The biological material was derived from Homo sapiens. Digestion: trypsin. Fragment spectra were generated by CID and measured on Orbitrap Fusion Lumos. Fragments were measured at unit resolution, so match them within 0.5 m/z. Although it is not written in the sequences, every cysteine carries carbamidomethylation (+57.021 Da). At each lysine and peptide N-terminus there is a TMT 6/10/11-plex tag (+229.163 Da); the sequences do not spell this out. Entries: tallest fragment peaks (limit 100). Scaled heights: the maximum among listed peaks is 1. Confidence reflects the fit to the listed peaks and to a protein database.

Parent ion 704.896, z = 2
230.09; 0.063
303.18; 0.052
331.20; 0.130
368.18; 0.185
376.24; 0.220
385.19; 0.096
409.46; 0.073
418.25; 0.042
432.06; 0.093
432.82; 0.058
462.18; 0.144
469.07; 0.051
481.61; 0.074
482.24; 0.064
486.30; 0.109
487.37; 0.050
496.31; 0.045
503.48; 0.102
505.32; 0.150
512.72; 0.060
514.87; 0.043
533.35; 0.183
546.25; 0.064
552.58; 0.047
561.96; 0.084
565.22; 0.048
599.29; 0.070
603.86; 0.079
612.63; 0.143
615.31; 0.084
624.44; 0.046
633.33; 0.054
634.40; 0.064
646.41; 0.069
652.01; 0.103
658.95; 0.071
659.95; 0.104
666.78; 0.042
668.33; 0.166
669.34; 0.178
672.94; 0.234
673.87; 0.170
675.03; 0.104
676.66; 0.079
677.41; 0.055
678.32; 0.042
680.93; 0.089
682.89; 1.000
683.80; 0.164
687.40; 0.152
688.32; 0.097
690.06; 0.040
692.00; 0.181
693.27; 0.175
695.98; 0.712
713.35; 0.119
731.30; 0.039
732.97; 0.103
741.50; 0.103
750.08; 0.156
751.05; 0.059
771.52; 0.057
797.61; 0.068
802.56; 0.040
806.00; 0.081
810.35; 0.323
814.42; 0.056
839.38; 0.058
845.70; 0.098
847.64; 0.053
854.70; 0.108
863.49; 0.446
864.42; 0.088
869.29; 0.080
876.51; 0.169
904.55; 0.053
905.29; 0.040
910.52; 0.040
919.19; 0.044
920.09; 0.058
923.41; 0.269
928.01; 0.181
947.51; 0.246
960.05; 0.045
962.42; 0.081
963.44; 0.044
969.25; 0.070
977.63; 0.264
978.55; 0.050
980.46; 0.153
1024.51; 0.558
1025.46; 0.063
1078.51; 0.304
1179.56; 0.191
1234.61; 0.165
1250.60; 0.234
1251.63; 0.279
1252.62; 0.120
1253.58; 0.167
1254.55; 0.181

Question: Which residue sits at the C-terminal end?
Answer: Arginine, R.

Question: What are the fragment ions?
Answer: 303.18 is a1, 331.20 is b1, 368.18 is y3-NH3, 385.19 is y3, 462.18 is b2, 486.30 is y4, 505.32 is a3, 533.35 is b3, 599.29 is y5, 668.33 is a4, 695.98 is p-H2O++, 713.35 is y6, 810.35 is b5, 876.51 is y7, 923.41 is b6, 947.51 is y8, 1024.51 is b7, 1025.46 is b7 isotope, 1078.51 is y9, 1234.61 is b9

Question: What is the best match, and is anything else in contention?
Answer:
#1 TMAYNITPLR (confidence 99%)

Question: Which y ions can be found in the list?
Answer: y3, y4, y5, y6, y7, y8 and y9.

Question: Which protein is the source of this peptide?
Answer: Cold shock domain-containing protein E1 (CSDE1, O75534), residues 665 to 674.